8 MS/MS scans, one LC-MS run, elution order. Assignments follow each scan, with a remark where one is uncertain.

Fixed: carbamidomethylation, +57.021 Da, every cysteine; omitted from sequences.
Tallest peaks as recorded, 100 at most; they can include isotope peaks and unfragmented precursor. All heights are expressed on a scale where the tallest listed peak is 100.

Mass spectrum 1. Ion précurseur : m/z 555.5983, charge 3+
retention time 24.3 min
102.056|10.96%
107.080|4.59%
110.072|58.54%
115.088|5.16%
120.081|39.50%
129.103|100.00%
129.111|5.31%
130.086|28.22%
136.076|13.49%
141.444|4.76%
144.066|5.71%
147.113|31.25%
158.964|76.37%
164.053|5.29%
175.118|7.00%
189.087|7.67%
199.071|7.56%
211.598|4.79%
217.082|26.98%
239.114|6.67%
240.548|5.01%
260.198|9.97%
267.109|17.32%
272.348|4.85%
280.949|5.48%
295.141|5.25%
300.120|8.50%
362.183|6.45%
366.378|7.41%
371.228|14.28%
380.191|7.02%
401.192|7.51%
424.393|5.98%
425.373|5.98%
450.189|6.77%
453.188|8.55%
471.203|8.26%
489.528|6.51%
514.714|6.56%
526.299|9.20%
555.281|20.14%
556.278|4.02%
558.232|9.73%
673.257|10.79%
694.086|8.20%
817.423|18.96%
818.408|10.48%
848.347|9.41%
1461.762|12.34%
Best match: KTDTEGTDSGFHEIK [0.90]
Matched intensity: 50% | Protein match: Coenzyme A biosynthesis bifunctional protein CoaBC (coaBC, A0A0B7GVH2) | Measured neutral mass: 1663.773 Da
Interpreted peaks:
m/z 129.103: y(1)-H2O
m/z 110.072: imm H
m/z 120.081: imm F
m/z 147.113: y(1)
m/z 130.086: y(1)-NH3
m/z 817.423: y(7)
m/z 371.228: y(3)-H2O
m/z 102.056: imm E
m/z 260.198: y(2)
m/z 558.232: b(5)-NH3
m/z 526.299: y(4)
m/z 471.203: int. GFHE
m/z 380.191: int. HEI
m/z 362.183: int. HEI-H2O

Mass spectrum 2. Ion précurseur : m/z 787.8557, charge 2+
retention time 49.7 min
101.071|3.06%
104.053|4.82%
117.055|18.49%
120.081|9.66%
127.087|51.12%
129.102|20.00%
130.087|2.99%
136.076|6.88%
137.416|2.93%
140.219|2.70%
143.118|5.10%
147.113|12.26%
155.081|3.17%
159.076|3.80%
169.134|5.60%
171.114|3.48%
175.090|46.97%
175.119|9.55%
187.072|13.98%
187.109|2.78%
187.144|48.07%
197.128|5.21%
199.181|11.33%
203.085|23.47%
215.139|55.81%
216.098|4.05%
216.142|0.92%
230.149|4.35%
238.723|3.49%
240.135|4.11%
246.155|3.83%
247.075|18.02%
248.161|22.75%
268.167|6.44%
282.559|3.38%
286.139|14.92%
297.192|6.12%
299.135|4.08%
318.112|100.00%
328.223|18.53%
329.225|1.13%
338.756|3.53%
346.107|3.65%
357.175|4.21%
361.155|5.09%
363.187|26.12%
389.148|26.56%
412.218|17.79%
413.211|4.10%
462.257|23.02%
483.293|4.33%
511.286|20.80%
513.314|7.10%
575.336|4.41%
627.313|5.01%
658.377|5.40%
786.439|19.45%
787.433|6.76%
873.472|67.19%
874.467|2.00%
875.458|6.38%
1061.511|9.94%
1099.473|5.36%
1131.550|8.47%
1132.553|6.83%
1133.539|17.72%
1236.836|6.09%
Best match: unknown
Measured neutral mass: 1573.697 Da

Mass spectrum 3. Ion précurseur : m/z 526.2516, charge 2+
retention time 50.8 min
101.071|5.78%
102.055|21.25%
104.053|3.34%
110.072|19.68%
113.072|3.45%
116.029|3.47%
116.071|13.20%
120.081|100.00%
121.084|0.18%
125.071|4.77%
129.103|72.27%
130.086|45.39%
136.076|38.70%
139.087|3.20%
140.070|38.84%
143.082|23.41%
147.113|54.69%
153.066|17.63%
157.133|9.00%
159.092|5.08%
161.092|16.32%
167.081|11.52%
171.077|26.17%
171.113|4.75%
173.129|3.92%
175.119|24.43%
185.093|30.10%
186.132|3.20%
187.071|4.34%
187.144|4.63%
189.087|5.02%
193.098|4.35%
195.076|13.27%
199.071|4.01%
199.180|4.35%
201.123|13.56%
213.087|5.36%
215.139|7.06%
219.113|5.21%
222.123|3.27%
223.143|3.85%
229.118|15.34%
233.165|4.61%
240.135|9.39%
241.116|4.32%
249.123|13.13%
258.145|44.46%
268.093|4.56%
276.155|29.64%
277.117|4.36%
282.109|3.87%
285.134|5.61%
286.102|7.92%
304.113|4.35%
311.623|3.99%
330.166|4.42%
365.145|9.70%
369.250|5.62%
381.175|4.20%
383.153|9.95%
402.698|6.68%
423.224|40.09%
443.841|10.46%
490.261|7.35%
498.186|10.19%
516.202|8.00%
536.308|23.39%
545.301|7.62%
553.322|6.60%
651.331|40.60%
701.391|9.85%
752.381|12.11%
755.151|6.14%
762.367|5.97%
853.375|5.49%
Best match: not identified
Measured neutral mass: 1050.489 Da

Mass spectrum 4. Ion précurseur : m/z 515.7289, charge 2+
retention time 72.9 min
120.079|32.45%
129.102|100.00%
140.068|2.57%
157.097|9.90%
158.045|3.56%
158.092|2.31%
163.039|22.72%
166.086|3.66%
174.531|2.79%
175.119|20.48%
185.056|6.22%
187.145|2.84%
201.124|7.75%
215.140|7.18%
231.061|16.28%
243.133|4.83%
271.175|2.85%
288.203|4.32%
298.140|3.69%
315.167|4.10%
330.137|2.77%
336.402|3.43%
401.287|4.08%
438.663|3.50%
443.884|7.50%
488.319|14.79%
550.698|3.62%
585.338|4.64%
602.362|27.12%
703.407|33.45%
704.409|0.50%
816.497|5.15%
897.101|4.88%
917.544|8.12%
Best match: not identified
Measured neutral mass: 1029.443 Da

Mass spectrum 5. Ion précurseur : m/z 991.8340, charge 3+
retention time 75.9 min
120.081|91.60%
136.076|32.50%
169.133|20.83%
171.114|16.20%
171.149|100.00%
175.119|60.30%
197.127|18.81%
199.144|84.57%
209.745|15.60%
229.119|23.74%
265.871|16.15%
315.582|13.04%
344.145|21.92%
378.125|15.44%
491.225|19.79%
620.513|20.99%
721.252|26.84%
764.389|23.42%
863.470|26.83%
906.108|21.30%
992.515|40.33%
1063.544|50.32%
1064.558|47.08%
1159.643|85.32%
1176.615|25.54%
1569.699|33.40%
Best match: unassigned
Measured neutral mass: 2972.480 Da

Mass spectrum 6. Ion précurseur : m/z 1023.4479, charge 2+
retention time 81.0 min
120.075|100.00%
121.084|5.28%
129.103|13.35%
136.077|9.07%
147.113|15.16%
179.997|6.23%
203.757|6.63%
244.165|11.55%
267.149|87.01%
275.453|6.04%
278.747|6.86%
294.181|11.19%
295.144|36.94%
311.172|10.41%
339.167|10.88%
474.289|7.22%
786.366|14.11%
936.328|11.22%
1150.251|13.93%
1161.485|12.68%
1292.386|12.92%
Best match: FFFTDDIENMSFEEFK [0.90]
Matched intensity: 43% | Protein match: TDP-N-acetylfucosamine:lipid II N-acetylfucosaminyltransferase (TPHV1_10082, A0A0B7GPC7) | Measured neutral mass: 2044.881 Da
Interpreted peaks:
m/z 267.149: a(2)
m/z 295.144: b(2)
m/z 147.113: y(1)
m/z 786.366: y(6)
m/z 129.103: y(1)-H2O
m/z 294.181: y(2)

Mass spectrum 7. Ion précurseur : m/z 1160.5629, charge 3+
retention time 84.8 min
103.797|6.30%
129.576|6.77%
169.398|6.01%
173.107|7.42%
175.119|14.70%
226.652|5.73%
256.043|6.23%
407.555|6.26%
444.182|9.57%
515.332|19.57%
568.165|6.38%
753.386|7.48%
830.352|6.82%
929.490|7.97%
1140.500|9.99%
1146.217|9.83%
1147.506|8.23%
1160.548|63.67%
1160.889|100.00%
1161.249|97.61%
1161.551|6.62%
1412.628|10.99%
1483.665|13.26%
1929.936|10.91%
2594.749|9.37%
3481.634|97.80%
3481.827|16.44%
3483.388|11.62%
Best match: none found
Measured neutral mass: 3478.667 Da

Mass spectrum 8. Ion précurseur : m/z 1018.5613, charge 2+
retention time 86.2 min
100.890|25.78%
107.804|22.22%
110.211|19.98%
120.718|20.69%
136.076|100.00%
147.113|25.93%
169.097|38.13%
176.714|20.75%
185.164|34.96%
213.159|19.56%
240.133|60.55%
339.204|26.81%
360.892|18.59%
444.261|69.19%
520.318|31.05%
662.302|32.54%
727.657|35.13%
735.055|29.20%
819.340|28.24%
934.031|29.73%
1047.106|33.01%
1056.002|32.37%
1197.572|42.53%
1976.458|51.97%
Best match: no reliable match
Measured neutral mass: 2035.108 Da

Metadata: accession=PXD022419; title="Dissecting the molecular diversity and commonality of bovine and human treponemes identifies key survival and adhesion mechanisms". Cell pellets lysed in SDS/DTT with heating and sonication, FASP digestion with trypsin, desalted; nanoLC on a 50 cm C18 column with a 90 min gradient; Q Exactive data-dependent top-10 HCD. Sample conditions: material: cell pellet. Proteolytic enzyme: trypsin. What were the spectra measured on? Q Exactive.